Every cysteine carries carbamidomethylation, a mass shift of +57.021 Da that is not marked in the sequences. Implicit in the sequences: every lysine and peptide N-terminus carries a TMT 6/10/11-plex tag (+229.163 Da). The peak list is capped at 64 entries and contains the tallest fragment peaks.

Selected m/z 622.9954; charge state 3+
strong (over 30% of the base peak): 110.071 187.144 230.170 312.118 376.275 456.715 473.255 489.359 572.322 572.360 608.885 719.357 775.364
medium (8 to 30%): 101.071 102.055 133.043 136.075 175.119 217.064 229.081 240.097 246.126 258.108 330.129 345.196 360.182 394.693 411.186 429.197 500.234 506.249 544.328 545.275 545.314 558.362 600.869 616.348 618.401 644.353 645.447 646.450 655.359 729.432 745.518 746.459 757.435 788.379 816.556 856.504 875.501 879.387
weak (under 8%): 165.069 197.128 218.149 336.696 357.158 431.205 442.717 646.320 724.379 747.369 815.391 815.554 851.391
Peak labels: 376.275: y1 +K | 489.359: y2 +I | 618.401: y3 +E | 746.459: y4 +Q | 875.501: y5 +E | 345.196: b1 +D | 473.255: b2 +Q | 572.322: b3 +V | 719.357: b4 +M(ox) | 879.387: b5 +C | 729.432: y4-NH3 | 655.359: b4-CH4SO | 815.391: b5-CH4SO | 544.328: a3 | 851.391: a5 | 500.234: internal IEQE | 101.071: imm Q | 102.055: imm E | 133.043: imm C(cam) | 230.170: cleaved tag
What it could be:
1. DQVM(ox)CIEQEIK - firm, 99%
Modified residues: oxidation on M4 | Theoretical neutral mass: 1865.9633 Da | Mass error: +0.6 ppm | Cleavages seen: 10 of 10 | Source protein: Signal transducer and activator of transcription 1 (Stat1, P42225) | Position in protein: 151-161 | Stretches of unproven order: none

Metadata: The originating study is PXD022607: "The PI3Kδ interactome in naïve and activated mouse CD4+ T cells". Species of origin: Mus musculus. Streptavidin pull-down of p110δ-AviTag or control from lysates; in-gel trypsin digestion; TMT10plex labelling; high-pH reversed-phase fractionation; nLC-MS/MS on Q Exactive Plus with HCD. Sample conditions: material: CD4+ T cell blasts; extract: streptavidin affinity purification; mixed: p110δ-AviTag vs control pull-down, unstimulated vs TCR-stimulated. Protein cleavage by trypsin. Spectra from Q Exactive Plus, fragmentation method HCD.